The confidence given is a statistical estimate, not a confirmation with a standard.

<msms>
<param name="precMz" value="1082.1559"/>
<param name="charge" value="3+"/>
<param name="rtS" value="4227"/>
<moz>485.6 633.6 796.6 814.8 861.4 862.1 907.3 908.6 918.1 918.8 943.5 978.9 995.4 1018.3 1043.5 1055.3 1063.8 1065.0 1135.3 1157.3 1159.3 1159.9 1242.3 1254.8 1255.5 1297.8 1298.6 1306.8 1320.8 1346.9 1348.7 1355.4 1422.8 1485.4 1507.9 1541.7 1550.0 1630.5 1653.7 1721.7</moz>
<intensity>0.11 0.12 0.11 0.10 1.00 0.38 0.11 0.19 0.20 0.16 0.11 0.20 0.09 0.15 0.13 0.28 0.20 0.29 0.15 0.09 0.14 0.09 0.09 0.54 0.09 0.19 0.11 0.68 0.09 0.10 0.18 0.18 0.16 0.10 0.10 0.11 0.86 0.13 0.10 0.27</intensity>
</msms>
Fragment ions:
ion	m/z
y5	633.6
y10	1159.9
y14++	796.6
y18++	1018.3
y20++ +SF	1135.3
b10	1063.8
b12 +FS	1297.8
b19++	1043.5
b21++ +LN	1157.3
b24++ +GNQ	1306.8
b25++ +P	1355.4
b28++ +M[+15.9949]EI	1550.0
b14-H2O	1507.9
Proposed peptide: HGFESGDFVSFSEVQGM[+15.9949]VELNGNQPM[+15.9949]EIK [fairly high, 90%]
PTMs: oxidation on M17 and oxidation on M26
Molecular formula: C140H210N36O49S2
Mass error: -0.9 ppm
Intensity explained: 36%
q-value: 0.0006

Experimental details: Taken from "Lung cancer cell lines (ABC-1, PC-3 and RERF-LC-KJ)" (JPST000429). Material from Homo sapiens was analysed. Proteolytic enzyme: trypsin. Peptides were fragmented with CID and the spectra were recorded on LTQ Orbitrap. Expect fragment mass errors of up to 0.5 m/z.